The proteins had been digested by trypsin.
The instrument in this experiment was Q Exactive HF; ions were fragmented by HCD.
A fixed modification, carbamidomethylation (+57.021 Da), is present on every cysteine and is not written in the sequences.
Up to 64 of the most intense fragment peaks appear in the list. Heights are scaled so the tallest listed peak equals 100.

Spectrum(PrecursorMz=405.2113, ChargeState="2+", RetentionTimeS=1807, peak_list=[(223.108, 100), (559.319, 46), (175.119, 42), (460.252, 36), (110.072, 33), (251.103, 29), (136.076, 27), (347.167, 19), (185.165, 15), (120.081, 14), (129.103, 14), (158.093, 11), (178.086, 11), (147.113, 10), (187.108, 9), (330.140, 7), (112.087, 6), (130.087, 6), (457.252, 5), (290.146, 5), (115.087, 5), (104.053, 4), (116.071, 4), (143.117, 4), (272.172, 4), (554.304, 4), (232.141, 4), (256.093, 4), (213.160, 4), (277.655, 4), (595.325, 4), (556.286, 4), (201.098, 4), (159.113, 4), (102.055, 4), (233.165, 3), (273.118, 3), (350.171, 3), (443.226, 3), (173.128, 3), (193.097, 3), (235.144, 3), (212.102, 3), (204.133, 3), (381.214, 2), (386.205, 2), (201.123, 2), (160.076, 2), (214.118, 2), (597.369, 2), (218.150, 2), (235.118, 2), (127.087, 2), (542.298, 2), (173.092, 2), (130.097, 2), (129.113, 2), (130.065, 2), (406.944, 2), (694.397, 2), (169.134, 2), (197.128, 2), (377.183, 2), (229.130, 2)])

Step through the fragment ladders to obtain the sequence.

The 2+ precursor ion, m/z 405.2113, has neutral mass 808.408 Da.

y series, read from the C-terminus, starting from water plus a proton (19.018):
y1 175.119: +156.101 = R
y2 290.146: +115.027 = D
y3 347.167: +57.021 = G
y4 460.252: +113.085 = L/I
y5 559.319: +99.067 = V
Difference between MH+ and the last y ion: 250.10 = a gap, perhaps S + Y

Stepping through the b ions from the N-terminus, beginning from a proton (1.007):
b2 251.103: +250.096 = a gap, perhaps S + Y
b3 350.171: +99.068 = V

Together the steps give [gap 250.096]VLGDR, with each open stretch written as its mass. Read L as L or I.

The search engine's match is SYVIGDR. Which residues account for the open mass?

250.096: SY, 250.095 by calculation
Its calculated mass is 808.408 Da, and the precursor gives 808.408.

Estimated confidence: secure
Identified fragments:
m/z 175.119: y1
m/z 290.146: y2
m/z 347.167: y3
m/z 460.252: y4
m/z 559.319: y5
m/z 251.103: b2
m/z 350.171: b3
m/z 158.093: y1-NH3
m/z 273.118: y2-NH3
m/z 330.140: y3-NH3
m/z 443.226: y4-NH3
m/z 542.298: y5-NH3
m/z 223.108: a2
m/z 185.165: int. VI-CO
m/z 213.160: int. VI
m/z 112.087: immonium R-NH3
m/z 129.113: immonium R
m/z 136.076: immonium Y